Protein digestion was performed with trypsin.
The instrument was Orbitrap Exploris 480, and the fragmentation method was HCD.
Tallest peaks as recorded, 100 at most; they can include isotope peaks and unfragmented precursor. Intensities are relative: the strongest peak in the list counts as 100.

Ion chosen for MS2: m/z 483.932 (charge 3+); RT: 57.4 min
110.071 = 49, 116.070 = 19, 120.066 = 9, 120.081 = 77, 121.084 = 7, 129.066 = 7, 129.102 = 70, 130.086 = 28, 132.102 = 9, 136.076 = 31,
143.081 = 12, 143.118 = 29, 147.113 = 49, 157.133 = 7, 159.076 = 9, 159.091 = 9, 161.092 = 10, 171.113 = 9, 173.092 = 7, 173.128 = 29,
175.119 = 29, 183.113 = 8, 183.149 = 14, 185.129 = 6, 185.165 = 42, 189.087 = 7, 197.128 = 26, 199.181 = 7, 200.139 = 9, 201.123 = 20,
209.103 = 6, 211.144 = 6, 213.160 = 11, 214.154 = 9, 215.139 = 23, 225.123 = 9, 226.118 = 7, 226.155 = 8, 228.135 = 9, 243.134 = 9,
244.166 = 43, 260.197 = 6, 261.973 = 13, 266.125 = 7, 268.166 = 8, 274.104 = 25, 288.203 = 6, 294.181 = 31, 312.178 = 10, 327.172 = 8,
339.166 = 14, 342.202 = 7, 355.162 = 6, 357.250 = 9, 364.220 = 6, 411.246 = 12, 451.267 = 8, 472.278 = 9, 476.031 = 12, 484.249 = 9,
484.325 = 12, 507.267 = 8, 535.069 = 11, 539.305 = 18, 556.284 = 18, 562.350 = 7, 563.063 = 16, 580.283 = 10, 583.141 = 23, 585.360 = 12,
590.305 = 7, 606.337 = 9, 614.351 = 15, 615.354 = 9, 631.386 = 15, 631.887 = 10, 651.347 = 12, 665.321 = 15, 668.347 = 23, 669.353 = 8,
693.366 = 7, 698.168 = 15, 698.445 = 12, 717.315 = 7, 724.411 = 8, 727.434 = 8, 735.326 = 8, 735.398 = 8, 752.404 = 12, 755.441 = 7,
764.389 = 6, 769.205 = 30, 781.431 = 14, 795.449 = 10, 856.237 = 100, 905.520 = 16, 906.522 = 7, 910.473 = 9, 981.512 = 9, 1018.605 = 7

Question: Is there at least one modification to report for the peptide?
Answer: Nope.

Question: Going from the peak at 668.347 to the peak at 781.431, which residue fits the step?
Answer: With a residue mass of 113.084, leucine or isoleucine (L/I) matches the gap of 113.084.

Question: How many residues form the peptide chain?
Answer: Residue count: 12.

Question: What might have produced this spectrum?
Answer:
  QLNLAELEQVHR (confidence 0.99)

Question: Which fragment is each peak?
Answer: 175.119 -> y(1); 312.178 -> y(2); 411.246 -> y(3); 539.305 -> y(4); 668.347 -> y(5); 781.431 -> y(6); 910.473 -> y(7); 981.512 -> y(8); 225.123 -> b(2)-NH3; 339.166 -> b(3)-NH3; 451.267 -> b(4)-H2O; 651.347 -> b(6)-H2O; 214.154 -> a(2); 110.071 -> H immonium; 669.353 -> y(5) isotope

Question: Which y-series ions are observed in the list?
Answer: y1, y2, y3, y4, y5, y6, y7 and y8.

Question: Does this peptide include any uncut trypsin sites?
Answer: There are none.